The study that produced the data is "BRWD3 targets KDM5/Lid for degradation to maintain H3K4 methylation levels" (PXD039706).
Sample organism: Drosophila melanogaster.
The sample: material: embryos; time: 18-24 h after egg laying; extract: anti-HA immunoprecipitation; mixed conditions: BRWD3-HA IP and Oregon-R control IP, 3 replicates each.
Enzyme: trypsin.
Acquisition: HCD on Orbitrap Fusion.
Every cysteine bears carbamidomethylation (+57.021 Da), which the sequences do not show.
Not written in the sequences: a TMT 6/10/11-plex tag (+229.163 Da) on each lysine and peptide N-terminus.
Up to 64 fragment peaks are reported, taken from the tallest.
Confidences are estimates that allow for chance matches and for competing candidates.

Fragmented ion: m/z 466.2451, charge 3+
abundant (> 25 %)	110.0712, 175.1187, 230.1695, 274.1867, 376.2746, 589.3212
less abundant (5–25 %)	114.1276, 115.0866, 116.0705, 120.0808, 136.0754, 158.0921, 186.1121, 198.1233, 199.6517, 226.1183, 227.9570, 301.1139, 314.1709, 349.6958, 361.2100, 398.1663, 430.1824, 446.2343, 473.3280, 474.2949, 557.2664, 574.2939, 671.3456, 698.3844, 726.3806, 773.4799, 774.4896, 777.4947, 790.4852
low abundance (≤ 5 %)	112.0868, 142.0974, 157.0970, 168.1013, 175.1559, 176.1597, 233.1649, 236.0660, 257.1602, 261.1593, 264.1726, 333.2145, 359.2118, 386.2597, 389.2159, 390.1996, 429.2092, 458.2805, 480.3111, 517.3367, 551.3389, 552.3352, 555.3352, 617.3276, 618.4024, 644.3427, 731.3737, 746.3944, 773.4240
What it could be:
1. MIDHPQGDVR	99%
Theoretical neutral mass: 1395.7132 Da | Precursor error: +0.2 ppm | Bond coverage: 9 of 9 | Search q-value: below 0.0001 | Measured neutral mass: 1395.713 Da | Order not shown by the fragments: none
Annotated peaks:
imm. H: 110.0712
b3: 589.3212
y2: 274.1867
cleaved tag: 230.1695
y1: 175.1187
b1: 361.2100
y5: 574.2939
y4: 446.2343
y6: 671.3456
internal PQGD: 398.1663
y1-NH3: 158.0921
internal PQ: 226.1183
b2: 474.2949
b4: 726.3806
a4: 698.3844
y5-NH3: 557.2664
internal PQ-CO: 198.1233
internal QGD: 301.1139
y2-NH3: 257.1602
imm. R-NH3: 112.0868
a1: 333.2145
y4-NH3: 429.2092
y3: 389.2159